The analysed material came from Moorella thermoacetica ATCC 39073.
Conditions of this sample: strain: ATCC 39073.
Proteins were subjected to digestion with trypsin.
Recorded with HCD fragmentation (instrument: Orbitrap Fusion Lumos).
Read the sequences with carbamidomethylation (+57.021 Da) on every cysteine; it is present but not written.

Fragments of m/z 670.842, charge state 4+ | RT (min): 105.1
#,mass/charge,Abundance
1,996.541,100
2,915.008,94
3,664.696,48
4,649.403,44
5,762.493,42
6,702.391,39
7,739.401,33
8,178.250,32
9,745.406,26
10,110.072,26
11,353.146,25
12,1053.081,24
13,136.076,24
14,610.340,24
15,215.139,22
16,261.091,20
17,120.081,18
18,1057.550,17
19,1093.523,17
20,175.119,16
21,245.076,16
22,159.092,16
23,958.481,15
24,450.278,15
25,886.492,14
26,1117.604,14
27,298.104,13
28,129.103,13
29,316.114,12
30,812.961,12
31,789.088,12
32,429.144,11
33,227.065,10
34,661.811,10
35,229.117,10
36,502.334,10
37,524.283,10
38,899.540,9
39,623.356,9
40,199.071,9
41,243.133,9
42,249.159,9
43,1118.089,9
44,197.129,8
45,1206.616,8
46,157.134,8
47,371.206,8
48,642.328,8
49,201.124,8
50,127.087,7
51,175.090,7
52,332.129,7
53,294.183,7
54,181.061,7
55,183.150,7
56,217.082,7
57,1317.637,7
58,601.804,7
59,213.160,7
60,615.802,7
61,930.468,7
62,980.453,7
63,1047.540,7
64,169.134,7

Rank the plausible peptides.
EDAMELYGFTRPEELHLFTLLR
Assignment confidence: very high

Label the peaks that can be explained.
996.541 (y16++), 915.008 (y15++), 664.696 (y16+++), 649.403 (y5+), 762.493 (y6+), 702.391 (y17+++), 745.406 (y18+++), 110.072 (immonium H), 1053.081 (y17++), 136.076 (immonium Y), 610.340 (y15+++), 215.139 (TL internal), 261.091 (ME internal), 120.081 (immonium F), 175.119 (y1+), 245.076 (b2+), 450.278 (y7++), 886.492 (y14++), 1117.604 (y18++), 298.104 (b3-H2O+), 316.114 (b3+), 812.961 (y13++), 789.088 (y19+++), 429.144 (b4-H2O+), 227.065 (b2-H2O+), 502.334 (y4+), 899.540 (y7+), 243.133 (EL internal), 197.129 (TL-H2O internal), 332.129 (AME internal), 217.082 (a2+)